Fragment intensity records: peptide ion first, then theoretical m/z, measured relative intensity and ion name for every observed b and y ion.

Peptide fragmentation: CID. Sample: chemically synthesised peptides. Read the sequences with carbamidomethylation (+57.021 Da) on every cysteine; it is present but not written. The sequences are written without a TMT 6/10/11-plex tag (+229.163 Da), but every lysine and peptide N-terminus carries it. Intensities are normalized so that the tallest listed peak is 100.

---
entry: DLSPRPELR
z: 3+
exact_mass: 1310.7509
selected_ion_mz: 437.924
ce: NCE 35
masses: [175.119, 257.653, 288.203, 345.197, 384.230, 399.737, 417.246, 427.746, 448.264, 458.281, 484.288, 512.785, 514.298, 545.313, 569.327]
heights: [5, 2, 44, 31, 5, 9, 1, 6, 5, 5, 40, 100, 16, 12, 8]
assignment: ["y1+", "y4++", "y2+", "b1+", "y6++", "b5++", "y3+", "y7++", "b6++", "b2+", "y8++", "b7++", "y4+", "b3+", "b8++"]

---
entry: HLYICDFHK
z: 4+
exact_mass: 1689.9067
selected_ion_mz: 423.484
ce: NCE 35
masses: [184.118, 240.660, 257.171, 312.492, 322.192, 330.705, 350.186, 367.229, 376.276, 378.734, 388.219, 404.541, 439.220, 442.236, 458.749, 468.234, 480.313, 513.335, 516.263, 524.776, 606.308, 643.377, 756.461]
heights: [2, 2, 13, 1, 11, 100, 2, 24, 17, 6, 1, 6, 4, 6, 3, 21, 14, 4, 79, 54, 13, 9, 5]
assignment: ["b1++", "b2++", "y2++", "y5+++", "b3++", "y3++", "y6+++", "b1+", "y1+", "b4++", "y4++", "y7+++", "b8+++", "y8+++", "b5++", "y5++", "b2+", "y2+", "b6++", "y6++", "y7++", "b3+", "b4+"]

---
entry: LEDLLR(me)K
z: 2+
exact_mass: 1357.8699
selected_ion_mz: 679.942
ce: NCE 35
masses: [343.254, 376.276, 386.784, 444.297, 472.297, 492.308, 508.819, 546.393, 587.324, 659.477, 700.408, 772.561, 813.492, 887.588, 983.609, 1016.630]
heights: [5, 17, 18, 10, 7, 100, 1, 3, 37, 5, 4, 29, 6, 7, 5, 5]
assignment: ["b1+", "y1+", "y4++", "y5++", "b2+", "b6++", "y6++", "y2+", "b3+", "y3+", "b4+", "y4+", "b5+", "y5+", "b6+", "y6+"]

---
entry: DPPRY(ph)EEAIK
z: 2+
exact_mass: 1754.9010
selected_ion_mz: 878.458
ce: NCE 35
masses: [345.197, 376.276, 489.360, 560.397, 609.310, 657.836, 689.440, 706.363, 1196.519, 1314.666, 1380.640, 1411.718]
heights: [10, 3, 1, 3, 3, 21, 1, 100, 1, 4, 1, 13]
assignment: ["b1+", "y1+", "y2+", "y3+", "y7++", "y8++", "y4+", "y9++", "b7+", "y8+", "b9+", "y9+"]

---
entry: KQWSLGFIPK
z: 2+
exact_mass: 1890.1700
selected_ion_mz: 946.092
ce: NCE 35
masses: [376.276, 473.328, 551.345, 579.855, 586.413, 587.428, 588.853, 652.882, 653.390, 709.932, 715.487, 733.481, 758.458, 790.502, 901.566, 903.586, 988.598, 990.619, 1101.682, 1158.703, 1176.698, 1304.756, 1305.772, 1418.856]
heights: [11, 100, 2, 13, 9, 14, 3, 2, 24, 17, 11, 3, 3, 15, 11, 6, 9, 6, 12, 9, 6, 9, 44, 82]
assignment: ["y1+", "y2+", "b5++", "b6++", "y3+", "b1+", "y8++", "y9++", "b7++", "b8++", "b2+", "y4+", "b9++", "y5+", "b3+", "y6+", "b4+", "y7+", "b5+", "b6+", "y8+", "y9+", "b7+", "b8+"]